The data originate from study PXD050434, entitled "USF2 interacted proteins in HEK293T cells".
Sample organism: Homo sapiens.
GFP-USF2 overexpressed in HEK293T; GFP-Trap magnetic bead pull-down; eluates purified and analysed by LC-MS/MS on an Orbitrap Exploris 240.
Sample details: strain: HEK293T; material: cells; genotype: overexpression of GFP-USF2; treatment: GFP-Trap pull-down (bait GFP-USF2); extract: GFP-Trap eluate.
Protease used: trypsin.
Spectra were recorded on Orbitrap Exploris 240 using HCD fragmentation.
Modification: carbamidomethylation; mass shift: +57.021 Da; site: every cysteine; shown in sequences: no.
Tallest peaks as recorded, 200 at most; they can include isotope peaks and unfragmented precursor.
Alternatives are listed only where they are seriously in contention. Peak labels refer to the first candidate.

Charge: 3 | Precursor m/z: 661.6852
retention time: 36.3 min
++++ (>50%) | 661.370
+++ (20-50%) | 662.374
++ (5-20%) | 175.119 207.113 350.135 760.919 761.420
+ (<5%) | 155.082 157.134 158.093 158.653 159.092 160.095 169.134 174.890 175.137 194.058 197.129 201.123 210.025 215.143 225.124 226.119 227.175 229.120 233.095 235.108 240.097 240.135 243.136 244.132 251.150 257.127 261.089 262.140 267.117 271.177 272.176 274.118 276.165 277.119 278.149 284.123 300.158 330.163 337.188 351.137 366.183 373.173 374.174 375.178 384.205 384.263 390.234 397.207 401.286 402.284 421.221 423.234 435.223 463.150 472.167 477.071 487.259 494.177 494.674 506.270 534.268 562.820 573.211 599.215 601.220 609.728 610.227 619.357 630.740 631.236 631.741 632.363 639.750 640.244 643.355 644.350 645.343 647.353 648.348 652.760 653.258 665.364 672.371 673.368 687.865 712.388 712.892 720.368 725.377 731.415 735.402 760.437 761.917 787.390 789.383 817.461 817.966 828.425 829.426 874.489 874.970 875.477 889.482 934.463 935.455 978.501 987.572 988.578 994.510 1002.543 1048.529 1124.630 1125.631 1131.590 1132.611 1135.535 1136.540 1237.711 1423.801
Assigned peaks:
262.140: y2 +DK
390.234: y3 +K
632.363: y5 +LE
874.489: y7 +IE
987.572: y8 +I
1124.630: y9 +H
562.820: y9^2+
1237.711: y10 +L
619.357: y10^2+
712.388: y12^2+ +GE
760.919: y13^2+ +P
817.461: y14^2+ +L
874.970: y15^2+ +D
235.108: b2 +YA
350.135: b3 +D
244.132: y2-18
207.113: a2
284.123: internal PGE
300.158: internal ADL
373.173: internal EKD
397.207: internal ADLP
534.268: internal PGELH
647.353: internal PGELHI
351.137: b3 13C
712.892: y12^2+ 13C
761.420: y13^2+ 13C
761.917: y13^2+ 13C2
817.966: y14^2+ 13C
988.578: y8 13C
1125.631: y9 13C
Top candidate: YADLPGELHIIELEKDK (99%)
Modifications: none; Elemental formula: C90H143N21O29; Calculated mass: 1982.0361 Da; Precursor mass error: -1.2 ppm; Share of listed intensity explained: 19%; Bonds covered: 11 of 16; Source protein: InaD-like protein (PATJ, Q8NI35); Location: 1230-1246; Taxon: Homo sapiens